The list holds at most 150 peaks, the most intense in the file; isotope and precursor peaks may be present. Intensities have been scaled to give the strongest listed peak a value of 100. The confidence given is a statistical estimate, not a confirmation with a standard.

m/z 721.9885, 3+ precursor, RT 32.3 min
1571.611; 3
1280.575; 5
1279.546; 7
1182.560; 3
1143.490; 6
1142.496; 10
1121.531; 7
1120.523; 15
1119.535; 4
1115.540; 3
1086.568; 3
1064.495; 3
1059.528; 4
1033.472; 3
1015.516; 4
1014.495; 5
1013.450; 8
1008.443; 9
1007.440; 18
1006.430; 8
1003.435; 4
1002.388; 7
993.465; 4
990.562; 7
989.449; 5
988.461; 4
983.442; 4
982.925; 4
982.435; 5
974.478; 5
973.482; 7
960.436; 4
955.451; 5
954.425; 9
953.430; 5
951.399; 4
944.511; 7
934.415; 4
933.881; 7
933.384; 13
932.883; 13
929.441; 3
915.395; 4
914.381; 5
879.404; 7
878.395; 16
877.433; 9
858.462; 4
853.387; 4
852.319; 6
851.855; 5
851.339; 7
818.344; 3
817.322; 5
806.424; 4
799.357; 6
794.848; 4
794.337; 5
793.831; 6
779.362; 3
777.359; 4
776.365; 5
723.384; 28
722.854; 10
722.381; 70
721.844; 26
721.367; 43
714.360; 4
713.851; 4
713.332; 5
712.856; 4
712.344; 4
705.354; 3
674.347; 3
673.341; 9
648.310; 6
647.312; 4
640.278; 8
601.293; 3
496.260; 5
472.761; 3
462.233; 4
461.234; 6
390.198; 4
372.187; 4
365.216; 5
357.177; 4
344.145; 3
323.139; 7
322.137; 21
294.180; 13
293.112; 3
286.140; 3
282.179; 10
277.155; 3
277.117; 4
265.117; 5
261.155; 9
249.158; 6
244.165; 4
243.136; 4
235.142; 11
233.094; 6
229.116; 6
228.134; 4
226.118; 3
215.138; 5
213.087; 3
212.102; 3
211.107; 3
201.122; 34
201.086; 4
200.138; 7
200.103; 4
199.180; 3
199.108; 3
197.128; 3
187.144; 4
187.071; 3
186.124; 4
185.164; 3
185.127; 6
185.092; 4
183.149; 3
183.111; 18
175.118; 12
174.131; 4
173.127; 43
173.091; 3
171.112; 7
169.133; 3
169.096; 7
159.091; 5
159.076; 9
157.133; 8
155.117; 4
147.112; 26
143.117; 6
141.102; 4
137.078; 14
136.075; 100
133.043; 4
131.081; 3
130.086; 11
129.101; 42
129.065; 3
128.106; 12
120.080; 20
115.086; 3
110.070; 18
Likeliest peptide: VTVYDGSYHEVDSSEMAFK
Estimated confidence: near certain, 99%
Chemical formula: C95H138N22O34S; Theoretical neutral mass: 2162.9467 Da; Share of listed intensity explained: 38%; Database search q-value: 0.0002; Order not fixed by the main ion series: V1-T2, G6-Y8, S13-E15
Peaks accounted for: 110.070 is H immonium; 120.080 is F immonium; 129.101 is y1-H2O; 130.086 is y1-NH3; 136.075 is Y immonium; 137.078 is Y immonium isotope; 147.112 is y1; 173.127 is a2; 174.131 is a2 isotope; 183.111 is y3 2+; 201.122 is b2; 211.107 is EV-H2O internal; 229.116 is EV internal; 277.155 is y2-NH3; 282.179 is b3-H2O; 294.180 is y2; 344.145 is EVD internal; 365.216 is y3; 496.260 is y4; 640.278 is y11 2+; 793.831 is y14 2+; 794.337 is y14 2+ isotope; 799.357 is y7; 851.339 is y15 2+; 914.381 is y8; 932.883 is y16 2+; 933.384 is y16 2+ isotope; 933.881 is y16 2+ 2nd isotope; 1013.450 is y9; 1142.496 is y10; 1143.490 is y10 isotope; 1279.546 is y11
Probable co-eluting peptide: TGYLETEWAENK (2+, m/z 720.84): 159.076 is b2; 261.155 is y2; 322.137 is b3; 390.198 is y3; 461.234 is y4; 647.312 is y5

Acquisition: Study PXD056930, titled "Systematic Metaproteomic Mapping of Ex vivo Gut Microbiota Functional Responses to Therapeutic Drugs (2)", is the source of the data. Recorded for this sample: organism: human gut metagenome; material: feces (ex vivo cultured gut microbiota). Digested with trypsin. Mass spectrometer Orbitrap Exploris 480, fragmentation HCD.